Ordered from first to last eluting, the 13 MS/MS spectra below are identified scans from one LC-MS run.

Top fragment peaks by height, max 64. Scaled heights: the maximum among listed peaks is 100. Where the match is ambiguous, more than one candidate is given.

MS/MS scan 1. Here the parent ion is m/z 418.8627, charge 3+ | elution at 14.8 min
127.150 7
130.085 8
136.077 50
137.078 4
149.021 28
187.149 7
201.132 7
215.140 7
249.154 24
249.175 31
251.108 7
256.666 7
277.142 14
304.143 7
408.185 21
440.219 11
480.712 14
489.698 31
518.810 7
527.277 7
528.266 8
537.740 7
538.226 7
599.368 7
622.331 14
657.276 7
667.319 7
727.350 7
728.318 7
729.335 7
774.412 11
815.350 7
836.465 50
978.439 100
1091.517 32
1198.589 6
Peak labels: y6 (728.318), y7 +S (815.350), y7++ (408.185), y8 +Y (978.439), y9 +L (1091.517), b3 +YLY (440.219), y8-H2O++ (480.712), y9-NH3++ (537.740), immonium Y (136.077)
Peptide candidates:
1. YLYSAEDHTR (prob. 90%)
Mods: none | Calculated monoisotopic mass: 1253.5677 Da | Order not fixed by the main ion series: A5-R10

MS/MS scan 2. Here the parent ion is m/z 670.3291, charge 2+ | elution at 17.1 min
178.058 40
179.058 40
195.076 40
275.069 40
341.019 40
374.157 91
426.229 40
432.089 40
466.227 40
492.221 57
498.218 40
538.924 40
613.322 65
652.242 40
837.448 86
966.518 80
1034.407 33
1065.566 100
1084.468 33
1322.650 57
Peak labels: y3 +NHR (426.229), y8 (966.518), y9 +V (1065.566)
Peptide candidates:
1. NC(+57.02)VEGLQINHR (prob. 90%)
Mods: carbamidomethylation on C2 | Calculated monoisotopic mass: 1338.6463 Da | Order not fixed by the main ion series: N1-C2, E4-I8, N9-R11

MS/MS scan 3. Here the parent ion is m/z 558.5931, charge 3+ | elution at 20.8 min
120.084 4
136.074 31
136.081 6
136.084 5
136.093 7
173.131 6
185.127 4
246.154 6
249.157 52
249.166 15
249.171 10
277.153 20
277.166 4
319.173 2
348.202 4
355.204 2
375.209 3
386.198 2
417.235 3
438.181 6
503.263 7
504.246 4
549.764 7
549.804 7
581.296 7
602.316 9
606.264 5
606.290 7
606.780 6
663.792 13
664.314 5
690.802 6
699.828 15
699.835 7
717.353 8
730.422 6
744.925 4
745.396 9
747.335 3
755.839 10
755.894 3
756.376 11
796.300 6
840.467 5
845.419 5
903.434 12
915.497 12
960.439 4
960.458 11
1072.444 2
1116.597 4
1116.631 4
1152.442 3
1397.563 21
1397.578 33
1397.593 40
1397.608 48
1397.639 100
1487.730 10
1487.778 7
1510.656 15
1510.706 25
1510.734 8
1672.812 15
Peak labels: y2 +AR (246.154), y4 +QE (503.263), y5 +V (602.316), y6 +D (717.353), y7 +W (903.434), y8 +G (960.458), y10++ +NH (606.290), y11++ +D (663.792), y12 +A (1397.608), y13 +L (1510.706), b2 +YL (277.153), b9 (1072.444), y12-NH3++ (690.802), y13-NH3++ (747.335), a2 (249.157), immonium Y (136.074)
Peptide candidates:
1. YLADNHGWDVQEAR (prob. 99%)
Mods: none | Calculated monoisotopic mass: 1672.7594 Da | Order not fixed by the main ion series: N5-H6, Q11-E12, A13-R14

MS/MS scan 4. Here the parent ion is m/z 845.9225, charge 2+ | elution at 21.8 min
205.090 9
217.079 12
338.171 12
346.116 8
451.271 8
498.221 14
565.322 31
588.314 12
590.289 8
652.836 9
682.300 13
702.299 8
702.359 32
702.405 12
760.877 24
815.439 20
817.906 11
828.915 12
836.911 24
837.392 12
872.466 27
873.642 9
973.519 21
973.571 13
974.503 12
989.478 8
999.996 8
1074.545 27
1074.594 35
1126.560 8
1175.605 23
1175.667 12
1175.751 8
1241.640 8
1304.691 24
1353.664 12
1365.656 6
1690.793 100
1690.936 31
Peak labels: y3 +LYR (451.271), y5 +HN (702.359), y6 +I (815.439), y7 +G (872.466), y8 +T (973.519), y10 +TT (1175.605), y10++ (588.314), y11++ +E (652.836), y13++ +SE (760.877), b10 (989.478), b11 +H (1126.560), b13 +NL (1353.664), b5-H2O (498.221), parent-H2O++ (836.911)
Peptide candidates:
1. GISEETTTGIHNLYR (prob. 99%)
Mods: none | Calculated monoisotopic mass: 1689.8322 Da | Order not fixed by the main ion series: G1-I2, S3-E4, Y14-R15

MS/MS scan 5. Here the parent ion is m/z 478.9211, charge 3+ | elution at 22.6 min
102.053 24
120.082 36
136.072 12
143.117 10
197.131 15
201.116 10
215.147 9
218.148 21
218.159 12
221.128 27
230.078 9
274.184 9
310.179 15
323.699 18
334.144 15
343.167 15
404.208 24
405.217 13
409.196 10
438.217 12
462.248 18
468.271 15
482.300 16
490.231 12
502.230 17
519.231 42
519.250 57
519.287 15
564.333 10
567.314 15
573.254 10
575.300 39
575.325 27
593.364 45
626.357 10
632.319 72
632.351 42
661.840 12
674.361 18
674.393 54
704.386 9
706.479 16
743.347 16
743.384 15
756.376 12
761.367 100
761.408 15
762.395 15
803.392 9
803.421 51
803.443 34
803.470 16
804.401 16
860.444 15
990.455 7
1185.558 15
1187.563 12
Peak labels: y2 +AK (218.148), y4 +GE (404.208), y5 +D (519.250), y6 +I (632.319), y7 +E (761.367), y8 +V (860.444), b5 (575.325), b6 +V (674.393), b7 +E (803.421), y7-H2O (743.347), immonium F (120.082)
Peptide candidates:
1. LKDAFVEIDGEAK (prob. 99%)
Mods: none | Calculated monoisotopic mass: 1433.7402 Da | Order not fixed by the main ion series: L1-F5, G10-E11, A12-K13

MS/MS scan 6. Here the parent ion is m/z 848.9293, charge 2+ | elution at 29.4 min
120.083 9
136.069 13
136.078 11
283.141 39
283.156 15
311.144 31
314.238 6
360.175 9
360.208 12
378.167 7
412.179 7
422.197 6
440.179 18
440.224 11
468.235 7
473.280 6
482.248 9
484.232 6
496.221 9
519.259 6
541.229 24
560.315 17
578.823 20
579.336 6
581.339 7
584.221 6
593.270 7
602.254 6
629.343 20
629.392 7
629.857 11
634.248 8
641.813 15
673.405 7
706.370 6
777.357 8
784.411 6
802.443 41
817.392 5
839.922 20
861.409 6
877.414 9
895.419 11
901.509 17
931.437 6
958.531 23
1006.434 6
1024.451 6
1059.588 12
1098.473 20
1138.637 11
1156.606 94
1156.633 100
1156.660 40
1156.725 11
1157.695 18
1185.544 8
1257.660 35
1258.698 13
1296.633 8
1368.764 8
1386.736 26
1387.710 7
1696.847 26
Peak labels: y4 (473.280), y5 +S (560.315), y6 +L (673.405), y7 +E (802.443), y8 +V (901.509), y9 +G (958.531), y10 +T (1059.588), y11 +P (1156.633), y11++ (578.823), y12 +T (1257.660), y12++ (629.343), y13 +E (1386.736), b2 +YF (311.144), b3 +E (440.179), b4 +T (541.229), b8 (895.419), b9 +E (1024.451), y11-H2O (1138.637), b8-H2O (877.414), b9-H2O (1006.434), a2 (283.141), a3 (412.179), parent-H2O++ (839.922), parent (1696.847), internal-FET (378.167), immonium F (120.083), immonium Y (136.078)
Peptide candidates:
1. YFETPTGVELSLANR (prob. 99%)
Mods: none | Calculated monoisotopic mass: 1695.8468 Da | Order not fixed by the main ion series: Y1-F2, L12-R15

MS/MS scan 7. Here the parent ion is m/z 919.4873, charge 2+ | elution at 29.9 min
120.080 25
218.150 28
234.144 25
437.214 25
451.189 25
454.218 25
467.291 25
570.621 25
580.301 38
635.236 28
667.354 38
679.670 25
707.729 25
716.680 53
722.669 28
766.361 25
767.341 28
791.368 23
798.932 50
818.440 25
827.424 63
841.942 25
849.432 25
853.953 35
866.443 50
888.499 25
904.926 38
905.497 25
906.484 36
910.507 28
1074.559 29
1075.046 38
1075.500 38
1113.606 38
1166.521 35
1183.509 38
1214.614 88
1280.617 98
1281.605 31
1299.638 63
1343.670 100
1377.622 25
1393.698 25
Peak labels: y2 +AK (218.150), y5 +NFT (580.301), y6 +S (667.354), y10 (1113.606), y12 +ET (1343.670), y15++ +PGV (798.932), y16++ +G (827.424), y17-H2O++ (853.953), immonium F (120.080)
Peptide candidates:
1. LAGPGVETGIIYSNFTAK (prob. 90%)
Mods: none | Calculated monoisotopic mass: 1836.9622 Da | Order not fixed by the main ion series: L1-A2, P4-V6, E7-T8, G9-Y12, N14-T16, A17-K18

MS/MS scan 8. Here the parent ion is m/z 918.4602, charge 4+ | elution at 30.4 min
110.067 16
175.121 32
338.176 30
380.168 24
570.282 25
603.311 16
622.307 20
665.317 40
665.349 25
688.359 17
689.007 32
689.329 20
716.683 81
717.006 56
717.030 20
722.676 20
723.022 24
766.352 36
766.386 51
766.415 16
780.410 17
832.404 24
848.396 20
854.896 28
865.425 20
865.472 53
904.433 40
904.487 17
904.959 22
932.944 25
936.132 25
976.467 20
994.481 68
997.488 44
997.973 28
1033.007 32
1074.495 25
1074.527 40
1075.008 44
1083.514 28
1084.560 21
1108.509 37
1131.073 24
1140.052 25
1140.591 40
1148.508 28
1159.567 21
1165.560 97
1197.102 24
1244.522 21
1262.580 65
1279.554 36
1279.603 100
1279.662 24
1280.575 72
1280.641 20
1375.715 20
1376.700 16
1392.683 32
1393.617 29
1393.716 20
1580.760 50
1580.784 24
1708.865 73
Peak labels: y1 +R (175.121), y2 +Y (338.176), y5 +NNV (665.349), y6 +T (766.386), y8 +EV (994.481), y10 +GN (1165.560), y11 +N (1279.603), y12 +L (1392.683), y31+++ (1140.591), b4 (380.168), b11 (1159.567), b15 (1580.784), b16+++ +Q (570.282), b17+++ +V (603.311), b18+++ +G (622.307), b19++ +E (997.488), b19+++ (665.317), b20++ +A (1033.007), b20+++ (689.007), b21++ +T (1083.514), b21+++ (722.676), b22++ +L (1140.052), b27+++ (936.132), y8-H2O (976.467), y11-NH3 (1262.580), b21-H2O++ (1074.527), b21-NH3++ (1075.008), b22-H2O++ (1131.073)
Peptide candidates:
1. HGGQPGFVHEIGHNLQVGEATLLNGNEVTNNVYR (prob. 99%)
Mods: none | Calculated monoisotopic mass: 3669.8037 Da | Order not fixed by the main ion series: H1-G3, P5-I11, G12-L15, G25-N26, N30-V32

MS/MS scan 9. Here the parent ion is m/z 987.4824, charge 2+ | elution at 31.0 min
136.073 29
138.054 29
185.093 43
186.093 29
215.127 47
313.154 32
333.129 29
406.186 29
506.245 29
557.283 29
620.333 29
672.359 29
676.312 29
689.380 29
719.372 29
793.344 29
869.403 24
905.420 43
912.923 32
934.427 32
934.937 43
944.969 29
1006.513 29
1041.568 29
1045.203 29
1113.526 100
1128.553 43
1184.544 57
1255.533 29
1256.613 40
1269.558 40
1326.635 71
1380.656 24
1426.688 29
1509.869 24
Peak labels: y3 +C(+57.02)AR (406.186), y6 +GLL (689.380), y9 +YC(+57.02)T (1113.526), y12 +AAA (1326.635), b7 (719.372), b11 (1184.544), y6-NH3 (672.359), b10-H2O (1006.513), immonium Y (136.073)
Peptide candidates:
1. VGLTNYAAAYC(+57.02)TGLLC(+57.02)AR (prob. 90%)
Mods: carbamidomethylation on C11 and carbamidomethylation on C16 | Calculated monoisotopic mass: 1972.9499 Da | Order not fixed by the main ion series: V1-Y6, Y10-C11, G13-L15, C16-R18

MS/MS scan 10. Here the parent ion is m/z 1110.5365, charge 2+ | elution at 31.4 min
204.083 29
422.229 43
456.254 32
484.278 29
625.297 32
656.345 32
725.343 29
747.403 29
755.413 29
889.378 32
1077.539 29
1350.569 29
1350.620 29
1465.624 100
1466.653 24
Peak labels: y7 (747.403), y10 +SEN (1077.539), y12++ +GD (625.297), y13 +T (1350.620), y14 +D (1465.624), b5 (484.278)
Peptide candidates:
1. ALADITAVDTGDSENPLDFGAK (prob. 90%)
Mods: none | Calculated monoisotopic mass: 2219.0594 Da | Order not fixed by the main ion series: A1-I5, T6-V8, G11-D12, S13-N15, P16-K22

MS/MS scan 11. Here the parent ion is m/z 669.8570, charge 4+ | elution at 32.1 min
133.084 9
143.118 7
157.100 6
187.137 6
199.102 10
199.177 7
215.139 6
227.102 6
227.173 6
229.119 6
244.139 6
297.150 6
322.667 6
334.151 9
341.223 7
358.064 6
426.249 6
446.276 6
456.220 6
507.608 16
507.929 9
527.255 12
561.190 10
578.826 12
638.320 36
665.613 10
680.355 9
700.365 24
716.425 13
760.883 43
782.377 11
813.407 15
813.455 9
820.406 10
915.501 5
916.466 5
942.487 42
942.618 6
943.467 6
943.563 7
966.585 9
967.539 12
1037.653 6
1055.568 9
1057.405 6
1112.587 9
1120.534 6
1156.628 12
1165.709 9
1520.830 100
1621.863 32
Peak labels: y6 (716.425), y8 +HL (966.585), y13 (1520.830), y13+++ (507.608), y14 +T (1621.863), b7 (700.365), b8 +I (813.455), b9 +E (942.487), b10 +L (1055.568), b11 +T (1156.628), b15++ (820.406), b3-NH3 (297.150), parent-NH3++++ (665.613), internal-TL (215.139), internal-PE (227.102), internal-DI (229.119)
Peptide candidates:
1. KGQTLGDIELTPEEQAHLESVLLR (prob. 90%)
Mods: none | Calculated monoisotopic mass: 2675.4130 Da | Order not fixed by the main ion series: K1-D7, P12-Q15, H17-L18, E19-R24

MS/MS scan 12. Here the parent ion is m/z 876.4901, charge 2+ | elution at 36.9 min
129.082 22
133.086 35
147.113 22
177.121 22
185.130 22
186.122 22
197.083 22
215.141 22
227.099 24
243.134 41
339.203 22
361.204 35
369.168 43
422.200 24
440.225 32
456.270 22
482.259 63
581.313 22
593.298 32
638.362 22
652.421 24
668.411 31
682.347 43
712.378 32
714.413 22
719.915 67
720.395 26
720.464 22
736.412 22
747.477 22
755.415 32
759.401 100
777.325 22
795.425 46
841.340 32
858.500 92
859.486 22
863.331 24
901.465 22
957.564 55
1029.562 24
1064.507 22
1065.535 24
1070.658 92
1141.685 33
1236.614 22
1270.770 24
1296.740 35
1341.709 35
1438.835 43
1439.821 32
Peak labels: y1 +K (147.113), y3 +DV (361.204), y8 (858.500), y9 +V (957.564), y10 +L (1070.658), y11 +A (1141.685), y14 +PAE (1438.835), y14++ (719.915), y15++ +A (755.415), b2 +IE (243.134), b5 +APA (482.259), b7 +EA (682.347), b8 +L (795.425), b6-H2O (593.298), a2 (215.141), internal-AL (185.130)
Peptide candidates:
1. IEAPAEALVVGDLIDVK (prob. 99%)
Mods: none | Calculated monoisotopic mass: 1750.9717 Da | Order not fixed by the main ion series: I1-E2, P4-A5, V10-I14, D15-V16

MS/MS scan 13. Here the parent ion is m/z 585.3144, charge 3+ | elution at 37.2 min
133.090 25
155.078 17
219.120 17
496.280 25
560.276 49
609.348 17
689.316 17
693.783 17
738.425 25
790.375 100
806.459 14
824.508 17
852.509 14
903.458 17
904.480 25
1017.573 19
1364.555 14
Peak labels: y4 (560.276), y5 +E (689.316), y6 +T (790.375), y7 +I (903.458), b5 (496.280)
Peptide candidates:
1. GPEVIIELITEEQQR (prob. 90%)
Mods: none | Calculated monoisotopic mass: 1752.9258 Da | Order not fixed by the main ion series: G1-I5, I6-L8, E12-R15

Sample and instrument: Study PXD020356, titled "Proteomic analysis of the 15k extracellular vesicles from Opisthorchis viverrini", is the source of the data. Origin (species): Opisthorchis viverrini. The study characterises the proteome of the larger extracellular vesicles (microvesicles pelleting at 15,000 g) released by the liver fluke Opisthorchis viverrini. Vesicles were split into surface-exposed peptides, luminal cargo and membrane-associated proteins, and each fraction was analysed by LC-MS/MS. Conditions of this sample: material: extracellular vesicles pelleting at 15,000 g (microvesicles); extract: EV cargo (luminal) proteins. The digesting enzyme was trypsin. Acquisition instrument: TripleTOF 6600.